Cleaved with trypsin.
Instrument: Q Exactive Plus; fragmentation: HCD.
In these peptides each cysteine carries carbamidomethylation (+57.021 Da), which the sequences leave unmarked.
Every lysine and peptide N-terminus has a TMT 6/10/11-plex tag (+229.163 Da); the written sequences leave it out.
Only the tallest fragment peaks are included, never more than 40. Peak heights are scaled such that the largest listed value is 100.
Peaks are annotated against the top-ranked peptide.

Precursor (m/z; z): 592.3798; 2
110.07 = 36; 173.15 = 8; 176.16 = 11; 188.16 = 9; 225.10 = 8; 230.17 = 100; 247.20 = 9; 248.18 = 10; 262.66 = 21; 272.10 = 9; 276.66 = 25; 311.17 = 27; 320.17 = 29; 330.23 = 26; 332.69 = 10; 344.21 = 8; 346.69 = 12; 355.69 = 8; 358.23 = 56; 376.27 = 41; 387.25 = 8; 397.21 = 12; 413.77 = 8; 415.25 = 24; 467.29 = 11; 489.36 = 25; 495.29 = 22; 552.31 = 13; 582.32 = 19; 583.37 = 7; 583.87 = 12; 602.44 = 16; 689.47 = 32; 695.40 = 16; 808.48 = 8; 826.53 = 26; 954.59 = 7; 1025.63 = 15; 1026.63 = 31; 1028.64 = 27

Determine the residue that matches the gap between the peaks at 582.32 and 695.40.
A difference of 113.08 is observed; it matches leucine or isoleucine (L/I), residue mass 113.08.

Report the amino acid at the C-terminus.
Lysine, K.

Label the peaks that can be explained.
110.07 imm. H; 225.10 int(HS); 230.17 cleaved tag; 330.23 a2; 358.23 b2; 376.27 y1; 413.77 y5++; 467.29 a3; 489.36 y2; 495.29 b3; 582.32 b4; 583.37 precursor-H2O++; 583.87 precursor-NH3++; 602.44 y3; 689.47 y4; 695.40 b5; 808.48 b6; 826.53 y5

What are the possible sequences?
AGHSLIK
Reliability: confident, 99%
Not ruled out: none found

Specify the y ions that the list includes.
y1, y2, y3, y4 and y5.

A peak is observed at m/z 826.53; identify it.
Peak m/z 826.53 -> y5: the last 5 residues (HSLIK), charge 1+.